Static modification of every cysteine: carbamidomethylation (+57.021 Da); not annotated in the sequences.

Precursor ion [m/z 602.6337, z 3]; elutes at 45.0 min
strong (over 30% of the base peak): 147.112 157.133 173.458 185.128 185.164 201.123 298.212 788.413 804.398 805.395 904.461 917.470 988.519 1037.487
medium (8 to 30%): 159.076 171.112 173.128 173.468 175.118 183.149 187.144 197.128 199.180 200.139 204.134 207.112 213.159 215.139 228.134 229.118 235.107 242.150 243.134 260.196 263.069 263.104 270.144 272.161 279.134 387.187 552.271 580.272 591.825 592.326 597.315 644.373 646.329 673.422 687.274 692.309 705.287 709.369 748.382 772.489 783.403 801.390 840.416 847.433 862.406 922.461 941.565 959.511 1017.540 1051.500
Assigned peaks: 147.11 y_1; 646.33 y_6; 804.40 y_8; 988.52 y_10; 159.08 b_2; 705.29 b_7; 687.27 b_7-H2O
Assignment: TGCDSLAIAIGTSHGAFK, fairly high, 90%
Elemental formula: C77H124N22O26S; Monoisotopic mass: 1804.8778 Da; Mass error: +0.8 ppm; Matched intensity: 14%; Bond coverage: 6 of 17; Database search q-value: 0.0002; Neutral mass: 1804.879 Da

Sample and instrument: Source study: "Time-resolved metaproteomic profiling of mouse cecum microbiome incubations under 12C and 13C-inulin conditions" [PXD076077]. The digesting enzyme was trypsin. The instrument in this experiment was Orbitrap Fusion; ions were fragmented by HCD.